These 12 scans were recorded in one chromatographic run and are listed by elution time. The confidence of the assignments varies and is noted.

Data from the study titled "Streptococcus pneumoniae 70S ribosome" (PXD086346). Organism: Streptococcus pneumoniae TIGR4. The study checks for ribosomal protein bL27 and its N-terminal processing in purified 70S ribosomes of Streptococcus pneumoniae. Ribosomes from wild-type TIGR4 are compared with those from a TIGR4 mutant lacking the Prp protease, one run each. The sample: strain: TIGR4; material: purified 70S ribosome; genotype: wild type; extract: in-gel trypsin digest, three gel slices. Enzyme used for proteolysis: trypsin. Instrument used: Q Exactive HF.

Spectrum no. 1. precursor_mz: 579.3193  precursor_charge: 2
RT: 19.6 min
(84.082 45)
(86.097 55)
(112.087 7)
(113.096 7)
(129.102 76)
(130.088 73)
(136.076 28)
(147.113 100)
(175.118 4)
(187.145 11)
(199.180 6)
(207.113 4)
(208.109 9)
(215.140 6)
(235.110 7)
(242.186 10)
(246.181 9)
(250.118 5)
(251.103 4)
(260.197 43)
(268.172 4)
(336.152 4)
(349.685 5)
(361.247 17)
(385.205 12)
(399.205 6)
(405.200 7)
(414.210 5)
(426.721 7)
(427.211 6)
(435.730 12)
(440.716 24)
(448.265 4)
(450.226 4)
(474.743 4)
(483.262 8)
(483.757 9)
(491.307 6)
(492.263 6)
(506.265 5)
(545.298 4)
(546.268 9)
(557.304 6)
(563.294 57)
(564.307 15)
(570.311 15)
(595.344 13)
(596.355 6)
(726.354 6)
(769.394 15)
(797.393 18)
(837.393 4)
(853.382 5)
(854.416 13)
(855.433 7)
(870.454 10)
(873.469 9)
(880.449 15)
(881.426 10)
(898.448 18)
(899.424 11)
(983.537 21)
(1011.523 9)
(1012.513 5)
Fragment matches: y1 +K = 147.113 | y2 +L = 260.197 | y3 +T = 361.247 | y5 +YA = 595.344 | b3 +RKY = 448.265 | b4 +D = 563.294 | b5 +Y = 726.354 | b6 +A = 797.393 | b6²⁺ = 399.205 | b7 +T = 898.448 | b8 +L = 1011.523 | b8²⁺ = 506.265 | y1-H2O = 129.102 | y1-NH3 = 130.088 | y2-H2O = 242.186 | y8-H2O²⁺ = 492.263 | b4-NH3 = 546.268 | b7-H2O²⁺ = 440.716 | a6 = 769.394 | precursor-H2O²⁺ = 570.311 | internal TL-CO = 187.145 | internal TL = 215.140 | Imm-K-NH3 = 84.082 | Imm-L/I = 86.097 | Imm-R-NH3 = 112.087 | Imm-Y = 136.076
Candidate sequences:
1. RKYDYATLK (confidence 99%)
Molecular formula: C53H84N14O15
Species: Streptococcus pneumoniae

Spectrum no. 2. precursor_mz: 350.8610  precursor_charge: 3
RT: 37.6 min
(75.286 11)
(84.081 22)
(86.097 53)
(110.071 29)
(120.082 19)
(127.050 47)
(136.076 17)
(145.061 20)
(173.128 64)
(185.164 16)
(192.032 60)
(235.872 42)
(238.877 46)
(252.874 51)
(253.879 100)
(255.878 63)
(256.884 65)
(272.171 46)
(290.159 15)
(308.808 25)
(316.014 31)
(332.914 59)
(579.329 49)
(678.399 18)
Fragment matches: y2 +PR = 272.171 | y5 +GLH = 579.329 | y6 +V = 678.399 | a2 = 145.061 | Imm-L/I = 86.097 | Imm-H = 110.071
Candidate sequences:
1. GDSIVGLHPR (confidence 90%)
Molecular formula: C45H75N15O14
Species: Streptococcus pneumoniae

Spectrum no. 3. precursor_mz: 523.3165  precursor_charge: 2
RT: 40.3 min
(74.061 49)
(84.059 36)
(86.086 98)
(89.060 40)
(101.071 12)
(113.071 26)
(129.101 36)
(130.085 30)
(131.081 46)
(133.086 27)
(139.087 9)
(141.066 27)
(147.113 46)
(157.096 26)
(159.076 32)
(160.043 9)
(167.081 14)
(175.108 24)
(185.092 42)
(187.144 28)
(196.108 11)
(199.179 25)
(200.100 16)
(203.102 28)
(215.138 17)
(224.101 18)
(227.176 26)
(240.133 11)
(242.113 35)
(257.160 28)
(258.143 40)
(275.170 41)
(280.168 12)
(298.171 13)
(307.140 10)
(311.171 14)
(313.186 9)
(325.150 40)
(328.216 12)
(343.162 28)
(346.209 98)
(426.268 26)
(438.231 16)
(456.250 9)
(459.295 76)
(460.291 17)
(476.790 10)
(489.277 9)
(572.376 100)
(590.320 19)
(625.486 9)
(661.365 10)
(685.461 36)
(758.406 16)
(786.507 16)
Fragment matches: y1 +K = 147.113 | y2 +Q = 275.170 | y3 +A = 346.209 | y4 +I = 459.295 | y5 +I = 572.376 | y6 +I = 685.461 | y7 +T = 786.507 | b2 +GT = 159.076 | y1-H2O = 129.101 | y1-NH3 = 130.085 | y2-H2O = 257.160 | y2-NH3 = 258.143 | b2-H2O = 141.066 | b3-H2O = 242.113 | b4-H2O = 343.162 | b5-H2O = 456.250 | a2 = 131.081 | internal TT-CO = 175.108 | internal TT-H2O = 185.092 | internal TI-CO = 187.144 | internal II-CO = 199.179 | internal TT = 203.102 | internal TI = 215.138 | internal II = 227.176 | internal IAQ = 313.186 | internal IIAQ = 426.268 | Imm-T = 74.061 | Imm-Q = 101.071
Candidate sequences:
1. GTTTIIIAQK (confidence 99%)
Molecular formula: C46H84N12O15
Species: Streptococcus pneumoniae

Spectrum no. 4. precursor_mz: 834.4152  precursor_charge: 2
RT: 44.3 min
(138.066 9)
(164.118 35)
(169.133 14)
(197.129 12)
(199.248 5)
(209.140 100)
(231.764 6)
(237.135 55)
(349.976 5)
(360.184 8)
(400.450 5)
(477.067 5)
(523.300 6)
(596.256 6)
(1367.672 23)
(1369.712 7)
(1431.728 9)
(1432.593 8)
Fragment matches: b2 +HV = 237.135 | y5-CH4SO = 523.300 | a2 = 209.140 | internal VP-CO = 169.133 | internal VP = 197.129
Candidate sequences:
1. HVPVYIQEDM[+15.9949]VGHK (confidence 60%)
2. none of these (confidence 40%)

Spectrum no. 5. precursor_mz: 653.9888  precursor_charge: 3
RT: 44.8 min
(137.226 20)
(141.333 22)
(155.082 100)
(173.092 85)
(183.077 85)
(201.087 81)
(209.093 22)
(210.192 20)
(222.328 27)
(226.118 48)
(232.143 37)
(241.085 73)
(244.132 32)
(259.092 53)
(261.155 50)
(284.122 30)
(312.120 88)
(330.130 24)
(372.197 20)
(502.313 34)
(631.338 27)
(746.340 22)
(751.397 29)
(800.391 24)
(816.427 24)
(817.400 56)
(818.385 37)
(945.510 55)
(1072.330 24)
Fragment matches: y2 +NK = 261.155 | y5 +ELQ = 631.338 | y7 +AD = 817.400 | y8 +K = 945.510 | y13²⁺ = 751.397 | b2 +EA = 201.087 | b3 +E = 330.130 | y2-NH3 = 244.132 | y7-NH3 = 800.391 | b2-H2O = 183.077 | b3-H2O = 312.120 | a2 = 173.092 | internal EE = 259.092
Candidate sequences:
1. EAEEAELDKKADELQNK (confidence 90%)
Molecular formula: C81H134N22O34
Species: Streptococcus pneumoniae

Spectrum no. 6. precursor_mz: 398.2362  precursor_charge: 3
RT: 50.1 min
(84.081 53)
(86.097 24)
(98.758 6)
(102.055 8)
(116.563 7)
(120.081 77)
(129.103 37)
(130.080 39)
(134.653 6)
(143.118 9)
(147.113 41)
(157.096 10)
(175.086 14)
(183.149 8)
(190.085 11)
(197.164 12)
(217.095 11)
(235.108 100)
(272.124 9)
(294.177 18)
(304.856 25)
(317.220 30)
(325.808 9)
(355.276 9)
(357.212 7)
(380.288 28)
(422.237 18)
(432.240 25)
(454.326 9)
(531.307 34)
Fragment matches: y1 +K = 147.113 | y2 +F = 294.177 | y4 +GA = 422.237 | b3 +KLI = 355.276 | y1-H2O = 129.103 | Imm-K-NH3 = 84.081 | Imm-L/I = 86.097 | Imm-E = 102.055 | Imm-F = 120.081
Candidate sequences:
1. KLIVTSEGAFK (confidence 90%)
Molecular formula: C55H93N13O16
Species: Streptococcus pneumoniae

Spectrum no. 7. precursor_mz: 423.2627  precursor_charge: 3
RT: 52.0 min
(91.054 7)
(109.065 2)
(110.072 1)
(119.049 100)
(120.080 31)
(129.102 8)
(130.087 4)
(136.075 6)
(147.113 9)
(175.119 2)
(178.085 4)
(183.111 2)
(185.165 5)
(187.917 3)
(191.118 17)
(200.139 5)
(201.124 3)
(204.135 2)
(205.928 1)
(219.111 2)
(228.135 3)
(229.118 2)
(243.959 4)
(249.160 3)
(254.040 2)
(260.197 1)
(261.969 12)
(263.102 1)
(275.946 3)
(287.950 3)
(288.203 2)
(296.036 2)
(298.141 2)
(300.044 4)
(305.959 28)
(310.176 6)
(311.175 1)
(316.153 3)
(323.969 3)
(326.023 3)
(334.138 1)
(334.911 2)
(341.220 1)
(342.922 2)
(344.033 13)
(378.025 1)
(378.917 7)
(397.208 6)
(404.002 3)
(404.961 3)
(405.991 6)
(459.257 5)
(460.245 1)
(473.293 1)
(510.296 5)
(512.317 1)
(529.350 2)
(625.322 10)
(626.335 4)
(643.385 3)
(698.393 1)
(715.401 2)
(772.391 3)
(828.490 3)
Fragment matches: y1 +K = 147.113 | y2 +G = 204.135 | y5 +PSA = 459.257 | y8 +LQK = 828.490 | y1-H2O = 129.102 | y1-NH3 = 130.087 | b3-NH3 = 310.176 | a2 = 185.165
Candidate sequences:
1. VINLLQKPSAGK (confidence 90%)
Molecular formula: C57H102N16O16
Species: Streptococcus pneumoniae

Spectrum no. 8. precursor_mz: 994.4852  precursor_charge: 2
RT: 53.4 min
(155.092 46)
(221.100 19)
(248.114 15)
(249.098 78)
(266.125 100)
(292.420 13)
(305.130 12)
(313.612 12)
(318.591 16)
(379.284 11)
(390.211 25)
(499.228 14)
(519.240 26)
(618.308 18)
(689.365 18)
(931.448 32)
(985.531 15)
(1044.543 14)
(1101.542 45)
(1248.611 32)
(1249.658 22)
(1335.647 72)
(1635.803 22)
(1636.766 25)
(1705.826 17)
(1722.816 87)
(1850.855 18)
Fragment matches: y3 +TNR = 390.211 | y6 +AVE = 689.365 | y8 +NQ = 931.448 | y9 +I = 1044.543 | y11 +FG = 1248.611 | y12 +S = 1335.647 | y15 +SNV = 1635.803 | y16 +S = 1722.816 | b2 +HQ = 266.125 | y16-NH3 = 1705.826 | b2-H2O = 248.114 | b2-NH3 = 249.098
Candidate sequences:
1. HQSSNVSFGINQAVETNR (confidence 90%)
Molecular formula: C82H130N28O30
Species: Streptococcus pneumoniae

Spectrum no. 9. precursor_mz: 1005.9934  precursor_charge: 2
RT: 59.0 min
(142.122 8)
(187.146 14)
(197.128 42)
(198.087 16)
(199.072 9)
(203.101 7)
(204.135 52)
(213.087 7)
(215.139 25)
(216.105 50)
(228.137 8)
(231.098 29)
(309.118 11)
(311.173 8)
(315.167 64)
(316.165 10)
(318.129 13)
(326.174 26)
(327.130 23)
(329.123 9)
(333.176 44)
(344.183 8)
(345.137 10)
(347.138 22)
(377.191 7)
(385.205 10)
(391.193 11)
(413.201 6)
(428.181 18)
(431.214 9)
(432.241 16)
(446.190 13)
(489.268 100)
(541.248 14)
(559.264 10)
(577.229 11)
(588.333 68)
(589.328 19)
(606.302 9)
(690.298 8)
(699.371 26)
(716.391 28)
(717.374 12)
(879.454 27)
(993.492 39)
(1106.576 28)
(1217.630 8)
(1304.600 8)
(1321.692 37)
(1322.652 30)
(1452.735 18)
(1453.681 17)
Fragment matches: y2 +GK = 204.135 | y3 +E = 333.176 | y4 +V = 432.241 | y5 +G = 489.268 | y6 +V = 588.333 | y7 +Q = 716.391 | y8 +Y = 879.454 | y9 +N = 993.492 | y10 +L = 1106.576 | y12 +SQ = 1321.692 | y13 +M = 1452.735 | b2 +IT = 215.139 | b3 +E = 344.183 | b4 +S = 431.214 | b5 +Q = 559.264 | y3-H2O = 315.167 | y7-NH3 = 699.371 | y11-NH3 = 1217.630 | b2-H2O = 197.128 | b3-H2O = 326.174 | b4-H2O = 413.201 | a2 = 187.146 | internal TE-CO = 203.101 | internal TE-H2O = 213.087 | internal TE = 231.098 | internal TES = 318.129 | internal ESQ-H2O = 327.130 | internal ESQ = 345.137 | internal SQM = 347.138 | internal VGVE = 385.205 | internal TESQ = 446.190
Candidate sequences:
1. ITESQMSQLNYQVGVEGK (confidence 99%)
Molecular formula: C85H139N23O31S
Species: Streptococcus pneumoniae

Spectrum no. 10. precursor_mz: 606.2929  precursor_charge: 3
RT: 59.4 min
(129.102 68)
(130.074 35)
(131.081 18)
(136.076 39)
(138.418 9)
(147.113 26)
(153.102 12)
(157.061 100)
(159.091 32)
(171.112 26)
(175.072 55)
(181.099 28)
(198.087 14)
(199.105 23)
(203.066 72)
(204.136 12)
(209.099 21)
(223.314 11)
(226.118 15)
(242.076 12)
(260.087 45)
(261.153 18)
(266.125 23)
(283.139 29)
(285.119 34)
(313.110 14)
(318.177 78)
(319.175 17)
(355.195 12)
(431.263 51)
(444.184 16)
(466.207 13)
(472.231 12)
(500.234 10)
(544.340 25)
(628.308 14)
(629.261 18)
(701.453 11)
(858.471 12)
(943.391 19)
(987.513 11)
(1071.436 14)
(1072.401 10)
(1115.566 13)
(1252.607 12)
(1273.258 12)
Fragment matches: y1 +K = 147.113 | y2 +N = 261.153 | y2²⁺ = 131.081 | y3 +G = 318.177 | y4 +I = 431.263 | y5 +L = 544.340 | y7 +WQ = 858.471 | y8 +E = 987.513 | y9 +Q = 1115.566 | b2 +SD = 203.066 | b3 +G = 260.087 | y1-H2O = 129.102 | b3-H2O = 242.076 | b4-H2O = 313.110 | a2 = 175.072 | internal IG = 171.112 | internal HQ = 266.125 | internal QEW = 444.184 | Imm-Y = 136.076 | Imm-W = 159.091
Candidate sequences:
1. SDGAYAHQEWQLIGNK (confidence 99%)
Molecular formula: C80H117N23O26
Species: Streptococcus pneumoniae

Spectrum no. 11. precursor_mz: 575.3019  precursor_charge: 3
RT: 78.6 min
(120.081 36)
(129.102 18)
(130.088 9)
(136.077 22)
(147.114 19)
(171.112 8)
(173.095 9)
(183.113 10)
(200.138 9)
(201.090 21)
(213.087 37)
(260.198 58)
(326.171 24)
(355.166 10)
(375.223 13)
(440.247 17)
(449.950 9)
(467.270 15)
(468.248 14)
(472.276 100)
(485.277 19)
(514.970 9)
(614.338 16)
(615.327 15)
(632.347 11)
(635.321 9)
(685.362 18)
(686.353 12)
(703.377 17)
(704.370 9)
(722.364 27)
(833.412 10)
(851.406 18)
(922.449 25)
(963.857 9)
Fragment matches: y1 +K = 147.114 | y2 +L = 260.198 | y3 +D = 375.223 | y4 +P = 472.276 | y6 +SY = 722.364 | y7 +E = 851.406 | y8 +A = 922.449 | b5 = 485.277 | b6 +F = 632.347 | b7 +A = 703.377 | y1-H2O = 129.102 | y1-NH3 = 130.088 | y6-H2O = 704.370 | y7-H2O = 833.412 | b4-NH3 = 355.166 | b5-H2O = 467.270 | b5-NH3 = 468.248 | b6-H2O = 614.338 | b7-H2O = 685.362 | b7-NH3 = 686.353 | a2 = 200.138 | internal GI = 171.112 | internal PD = 213.087 | internal PDL = 326.171 | Imm-F = 120.081 | Imm-Y = 136.077
Candidate sequences:
1. QVSGIFAVAESYPDLK (confidence 99%)
Molecular formula: C79H122N18O25
Species: Streptococcus pneumoniae

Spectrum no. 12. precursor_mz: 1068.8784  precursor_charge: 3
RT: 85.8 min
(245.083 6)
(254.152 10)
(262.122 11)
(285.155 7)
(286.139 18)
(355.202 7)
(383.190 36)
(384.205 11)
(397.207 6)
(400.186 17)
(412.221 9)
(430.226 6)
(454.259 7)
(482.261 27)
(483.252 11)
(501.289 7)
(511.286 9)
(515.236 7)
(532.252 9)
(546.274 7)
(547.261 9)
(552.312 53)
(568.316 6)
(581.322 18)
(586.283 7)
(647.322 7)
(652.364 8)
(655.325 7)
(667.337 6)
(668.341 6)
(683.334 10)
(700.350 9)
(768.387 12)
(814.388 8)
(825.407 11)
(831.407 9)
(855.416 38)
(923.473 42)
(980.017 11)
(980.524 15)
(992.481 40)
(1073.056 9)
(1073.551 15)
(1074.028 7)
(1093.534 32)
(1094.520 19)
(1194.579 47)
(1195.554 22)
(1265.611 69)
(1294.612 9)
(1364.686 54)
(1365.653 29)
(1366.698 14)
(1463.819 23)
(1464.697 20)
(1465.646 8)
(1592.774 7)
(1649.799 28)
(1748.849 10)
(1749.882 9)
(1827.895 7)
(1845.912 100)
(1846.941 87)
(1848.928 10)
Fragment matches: y4 = 552.312 | y5 +D = 667.337 | y6 +T = 768.387 | y7 +S = 855.416 | y8 +H = 992.481 | y9 +T = 1093.534 | y9²⁺ = 547.261 | y10 +T = 1194.579 | y11 +A = 1265.611 | y12 +V = 1364.686 | y14 +EV = 1592.774 | y15 +G = 1649.799 | y15²⁺ = 825.407 | y16 +V = 1748.849 | y17 +P = 1845.912 | y17²⁺ = 923.473 | y18²⁺ +I = 980.017 | y20²⁺ +AD = 1073.056 | b8 = 700.350 | y17-H2O = 1827.895 | b6-H2O = 511.286 | b7-H2O = 568.316 | b8-NH3 = 683.334 | internal PVG = 254.152 | internal LGN = 285.155 | internal VAD = 286.139 | internal PVGE = 383.190 | internal ADIP = 397.207 | internal PVGEV = 482.261 | y18²⁺ iso1 = 980.524 | y20²⁺ iso1 = 1073.551
Candidate sequences:
1. VTTGGLGNFNVADIPVGEVVATTHSTDYLTR (confidence 99%)
Molecular formula: C140H222N38O48
Species: Streptococcus pneumoniae